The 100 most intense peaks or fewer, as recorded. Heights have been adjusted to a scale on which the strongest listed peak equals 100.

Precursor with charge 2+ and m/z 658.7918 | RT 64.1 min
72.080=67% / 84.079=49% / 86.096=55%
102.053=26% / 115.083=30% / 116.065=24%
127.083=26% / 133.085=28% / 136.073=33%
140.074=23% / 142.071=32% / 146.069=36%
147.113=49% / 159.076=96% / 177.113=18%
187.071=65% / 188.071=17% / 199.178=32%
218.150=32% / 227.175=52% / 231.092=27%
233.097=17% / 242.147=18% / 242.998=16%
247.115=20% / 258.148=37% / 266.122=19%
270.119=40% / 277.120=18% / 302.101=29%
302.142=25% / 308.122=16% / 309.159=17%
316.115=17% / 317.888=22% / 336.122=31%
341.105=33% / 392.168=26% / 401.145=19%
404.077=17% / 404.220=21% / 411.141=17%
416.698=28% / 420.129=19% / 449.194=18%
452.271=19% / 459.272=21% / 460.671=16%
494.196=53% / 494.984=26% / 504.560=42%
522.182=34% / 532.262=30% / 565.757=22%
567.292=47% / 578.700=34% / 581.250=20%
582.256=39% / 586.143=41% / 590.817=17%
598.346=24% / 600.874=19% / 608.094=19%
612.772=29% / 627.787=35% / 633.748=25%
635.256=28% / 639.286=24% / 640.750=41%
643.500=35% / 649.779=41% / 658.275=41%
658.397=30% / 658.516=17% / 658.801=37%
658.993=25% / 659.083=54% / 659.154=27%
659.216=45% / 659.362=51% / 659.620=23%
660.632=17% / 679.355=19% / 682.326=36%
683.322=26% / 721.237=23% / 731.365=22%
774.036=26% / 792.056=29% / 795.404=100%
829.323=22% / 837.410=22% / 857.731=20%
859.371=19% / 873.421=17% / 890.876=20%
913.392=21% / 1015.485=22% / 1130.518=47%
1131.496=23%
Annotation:
- 86.10: immonium L/I
- 136.07: immonium Y
- 147.11: y1+
- 159.08: a2+
- 187.07: b2+
- 218.15: y2+
- 302.10: b3+
- 336.12: int. DGY
- 341.11: b4-H2O+
- 522.18: b5+
- 565.76: y9++
- 567.29: y4+
- 682.33: y5+
- 795.40: y6+
- 1015.49: y8+
- 1130.52: y9+
Top hit: GEDGYLDYWAK
Assignment confidence: almost certain, 99%
Elemental formula: C61H81N13O20
Share of listed intensity explained: 24%
Bond coverage: 7 of 10
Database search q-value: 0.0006

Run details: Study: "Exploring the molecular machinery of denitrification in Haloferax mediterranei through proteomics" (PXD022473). The material is from Haloferax mediterranei ATCC 33500. Sample details: strain: R-4 (ATCC 33500); material: membrane fraction (detergent micelles); genotype: wild type; treatment: anaerobic with 50 mM nitrate (denitrifying); time: 6 days anaerobic incubation; medium: 20% salt water with 0.5% yeast extract; extract: Triton X-100 solubilised membrane proteins; method: reversed-phase peptide LC, positive ESI QTOF, Auto MS/MS. The protease used was trypsin. Method used for fragmentation: CID.